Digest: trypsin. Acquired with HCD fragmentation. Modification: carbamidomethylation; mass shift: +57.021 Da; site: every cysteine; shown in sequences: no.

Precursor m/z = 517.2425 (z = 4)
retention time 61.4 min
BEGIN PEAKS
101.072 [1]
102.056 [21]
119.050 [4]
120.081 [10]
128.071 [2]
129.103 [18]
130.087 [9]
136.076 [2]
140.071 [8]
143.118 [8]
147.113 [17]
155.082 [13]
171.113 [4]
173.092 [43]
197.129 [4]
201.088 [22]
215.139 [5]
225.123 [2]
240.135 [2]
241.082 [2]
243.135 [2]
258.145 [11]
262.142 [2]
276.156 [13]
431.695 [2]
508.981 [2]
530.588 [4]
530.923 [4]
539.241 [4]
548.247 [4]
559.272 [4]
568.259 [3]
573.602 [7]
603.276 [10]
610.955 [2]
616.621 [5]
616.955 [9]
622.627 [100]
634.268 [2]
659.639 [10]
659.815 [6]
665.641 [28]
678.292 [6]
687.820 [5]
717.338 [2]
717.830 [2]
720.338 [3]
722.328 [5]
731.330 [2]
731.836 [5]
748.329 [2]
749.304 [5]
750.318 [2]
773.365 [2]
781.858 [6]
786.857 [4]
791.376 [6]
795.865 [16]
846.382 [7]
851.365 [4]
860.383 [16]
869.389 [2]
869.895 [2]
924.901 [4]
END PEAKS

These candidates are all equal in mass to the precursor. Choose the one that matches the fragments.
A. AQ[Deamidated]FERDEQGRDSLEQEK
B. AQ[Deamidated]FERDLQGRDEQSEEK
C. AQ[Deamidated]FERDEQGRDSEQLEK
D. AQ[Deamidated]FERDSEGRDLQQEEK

Selected: B, AQ[Deamidated]FERDLQGRDEQSEEK. The b and y ions that match come to 10 for A, 12 for B, 10 for C and 10 for D.

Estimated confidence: secure, 99%
Fragment assignments:
mz,ion
147.113,y(1)
276.156,y(2)
539.241,y(9)++
603.276,y(10)++
659.815,y(11)++
717.338,y(12)++
530.588,y(13)+++
573.602,y(14)+++
622.627,y(15)+++
665.641,y(16)+++
201.088,b(2)
748.329,b(6)
129.103,y(1)-H2O
130.087,y(1)-NH3
258.145,y(2)-H2O
731.330,y(6)-H2O
786.857,y(13)-NH3++
173.092,a(2)
548.247,int FERD
101.072,imm(Q)
102.056,imm(E)
120.081,imm(F)
530.923,y(13)+++ M+1